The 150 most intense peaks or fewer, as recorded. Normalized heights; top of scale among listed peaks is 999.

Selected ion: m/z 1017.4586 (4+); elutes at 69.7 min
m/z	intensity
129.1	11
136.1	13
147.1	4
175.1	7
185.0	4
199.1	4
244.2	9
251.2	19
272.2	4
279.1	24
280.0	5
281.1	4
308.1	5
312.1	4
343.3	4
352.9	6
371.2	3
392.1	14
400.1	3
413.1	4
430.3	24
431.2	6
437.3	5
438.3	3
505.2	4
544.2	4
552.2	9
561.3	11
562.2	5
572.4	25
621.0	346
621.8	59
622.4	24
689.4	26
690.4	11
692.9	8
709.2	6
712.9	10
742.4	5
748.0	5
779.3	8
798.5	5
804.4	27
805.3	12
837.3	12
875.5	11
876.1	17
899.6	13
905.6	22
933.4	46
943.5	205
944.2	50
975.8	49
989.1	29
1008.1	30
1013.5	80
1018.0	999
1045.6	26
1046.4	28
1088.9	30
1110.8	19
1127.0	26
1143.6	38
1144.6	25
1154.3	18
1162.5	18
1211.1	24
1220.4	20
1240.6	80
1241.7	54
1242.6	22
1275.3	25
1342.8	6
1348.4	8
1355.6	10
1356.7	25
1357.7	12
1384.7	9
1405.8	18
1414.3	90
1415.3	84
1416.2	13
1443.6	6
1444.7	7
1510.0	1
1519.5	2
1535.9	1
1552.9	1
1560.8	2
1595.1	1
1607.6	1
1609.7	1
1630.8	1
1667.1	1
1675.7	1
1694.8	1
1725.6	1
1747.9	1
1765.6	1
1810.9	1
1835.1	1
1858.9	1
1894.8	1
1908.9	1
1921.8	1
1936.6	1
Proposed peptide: DYLLCDYNRDGDSYRSPWSNKYDPPLEDGAMPSAR
Conf.: 0.98
Elemental formula: C176H256N48O60S2
Calculated mass: 4065.7898 Da
Error: +3.8 ppm
Explained intensity: 42%
Bond coverage: 15 of 34
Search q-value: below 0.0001
Protein: F-actin-capping protein subunit beta (Capzb, P47757)
Organism: Mus musculus
Precursor neutral mass: 4065.805 Da
Fragment matches: 175.1 = y1+; 430.3 = y4+; 561.3 = y5+; 689.4 = y7+; 804.4 = y8+; 933.4 = y9+; 1046.4 = y10+; 1143.6 = y11+; 572.4 = y11++; 1240.6 = y12+; 621.0 = y12++; 1355.6 = y13+; 875.5 = y23+++; 279.1 = b2+; 392.1 = b3+; 1211.1 = b20++; 1275.3 = b21++; 1356.7 = b22++; 1414.3 = b23++; 943.5 = b23+++; 975.8 = b24+++; 1088.9 = b27+++; 251.2 = a2+; 136.1 = immonium Y; 431.2 = y4+ M+1; 562.2 = y5+ M+1; 690.4 = y7+ M+1; 805.3 = y8+ M+1; 1144.6 = y11+ M+1; 1241.7 = y12+ M+1

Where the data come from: Taxon: Mus musculus. Sample details: strain: TX1072 female embryonic stem cell line or derived clone; material: embryonic stem cell nuclear extract; extract: anti-FLAG immunoprecipitation, on-bead digest. Digestion: trypsin. Fragment spectra were generated by HCD and measured on Orbitrap Fusion. Low-resolution MS/MS; allow 0.5 m/z on fragment masses.